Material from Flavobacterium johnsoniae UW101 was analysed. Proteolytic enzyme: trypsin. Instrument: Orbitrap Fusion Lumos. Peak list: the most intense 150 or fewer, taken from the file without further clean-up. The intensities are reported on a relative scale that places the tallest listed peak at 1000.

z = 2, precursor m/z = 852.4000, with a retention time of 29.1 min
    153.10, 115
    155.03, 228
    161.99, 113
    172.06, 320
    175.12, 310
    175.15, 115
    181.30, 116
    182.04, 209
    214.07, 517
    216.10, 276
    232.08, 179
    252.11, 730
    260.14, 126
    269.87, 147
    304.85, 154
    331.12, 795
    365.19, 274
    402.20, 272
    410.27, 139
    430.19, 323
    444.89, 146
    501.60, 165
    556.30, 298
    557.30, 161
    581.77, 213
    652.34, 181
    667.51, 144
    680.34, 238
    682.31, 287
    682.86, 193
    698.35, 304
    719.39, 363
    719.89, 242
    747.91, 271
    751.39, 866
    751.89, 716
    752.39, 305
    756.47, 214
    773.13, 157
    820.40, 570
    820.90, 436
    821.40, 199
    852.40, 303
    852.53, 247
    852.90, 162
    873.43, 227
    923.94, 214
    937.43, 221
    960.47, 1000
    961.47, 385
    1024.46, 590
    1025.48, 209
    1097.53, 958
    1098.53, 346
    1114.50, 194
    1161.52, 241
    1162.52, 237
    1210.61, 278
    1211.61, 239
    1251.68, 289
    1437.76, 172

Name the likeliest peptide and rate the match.
SQDVLHSAYM[Oxidation]PHFR
Probability correct: 0.99
Lower-ranked matches: -

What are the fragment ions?
175.12: y1 | 556.30: y4 | 937.43: y7 | 1024.46: y8 | 1161.52: y9 | 216.10: b2 | 331.12: b3 | 430.19: b4 | 680.34: b6 | 873.43: y7-CH4SO | 960.47: y8-CH4SO | 1097.53: y9-CH4SO | 1210.61: y10-CH4SO | 820.40: b8-H2O | 402.20: a4 | 652.34: a6 | 852.40: p^2 | 557.30: y4 M+1 | 821.40: b8-H2O M+1 | 852.90: p^2 M+1 | 961.47: y8-CH4SO M+1 | 1098.53: y9-CH4SO M+1 | 1162.52: y9 M+1 | 1211.61: y10-CH4SO M+1

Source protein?
cytochrome-c oxidase (Fjoh_1640, A5FJE3), residues 235 to 248.

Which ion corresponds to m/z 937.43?
Identity of m/z 937.43: y7 - the last 7 residues (AYMPHFR), charge 1+.